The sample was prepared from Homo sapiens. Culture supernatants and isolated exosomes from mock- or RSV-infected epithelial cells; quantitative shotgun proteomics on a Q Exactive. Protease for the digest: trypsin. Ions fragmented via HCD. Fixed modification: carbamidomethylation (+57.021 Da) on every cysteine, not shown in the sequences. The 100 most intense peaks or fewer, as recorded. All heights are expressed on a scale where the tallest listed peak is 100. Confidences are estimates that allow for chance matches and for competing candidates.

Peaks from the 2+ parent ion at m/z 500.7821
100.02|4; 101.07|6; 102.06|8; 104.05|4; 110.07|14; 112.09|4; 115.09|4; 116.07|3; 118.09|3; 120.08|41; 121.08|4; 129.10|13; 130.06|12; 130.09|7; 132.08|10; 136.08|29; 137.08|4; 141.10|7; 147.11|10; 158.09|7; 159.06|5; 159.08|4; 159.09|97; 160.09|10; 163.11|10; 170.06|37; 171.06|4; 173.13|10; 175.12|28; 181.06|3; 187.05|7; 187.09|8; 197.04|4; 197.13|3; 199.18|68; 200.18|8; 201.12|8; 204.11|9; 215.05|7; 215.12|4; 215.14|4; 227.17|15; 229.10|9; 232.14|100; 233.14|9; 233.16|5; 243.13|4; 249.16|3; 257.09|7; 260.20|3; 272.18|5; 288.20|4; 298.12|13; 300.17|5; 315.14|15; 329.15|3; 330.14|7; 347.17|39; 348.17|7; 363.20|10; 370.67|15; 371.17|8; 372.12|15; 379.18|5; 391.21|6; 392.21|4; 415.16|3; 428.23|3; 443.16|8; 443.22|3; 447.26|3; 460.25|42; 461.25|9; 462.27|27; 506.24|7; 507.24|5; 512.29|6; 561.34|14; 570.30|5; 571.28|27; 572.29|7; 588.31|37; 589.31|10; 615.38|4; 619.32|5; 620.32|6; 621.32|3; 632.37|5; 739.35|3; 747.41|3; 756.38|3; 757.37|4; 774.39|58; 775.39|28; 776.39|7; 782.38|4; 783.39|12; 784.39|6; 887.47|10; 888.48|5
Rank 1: LLWQLN[+0.9840]GR
Probability: 0.99
PTMs: deamidation on N6; Calculated monoisotopic mass: 999.5502 Da; Mass error: -0.5 ppm; Share of listed intensity explained: 56%; Species: Homo sapiens; Neutral mass: 999.550 Da; Stretches of unproven order: none
Interpreted peaks: immonium Q 101.07; immonium R-NH3 112.09; y1-NH3 158.09; immonium W 159.09; immonium W M+1 160.09; y1 175.12; a2 199.18; a2 M+1 200.18; y2-NH3 215.12; b2 227.17; y2 232.14; y2 M+1 233.14; internal LW 300.17; internal WQ 315.14; y3-H2O 329.15; y3-NH3 330.14; y3 347.17; y3 M+1 348.17; y6-NH3(2+) 379.18; internal LWQ 428.23; y4-NH3 443.22; y4 460.25; y4 M+1 461.25; y5-NH3 571.28; y5-NH3 M+1 572.29; y5 588.31; y5 M+1 589.31; y6 774.39; y6 M+1 775.39; y6 M+2 776.39; y7 887.47; y7 M+1 888.48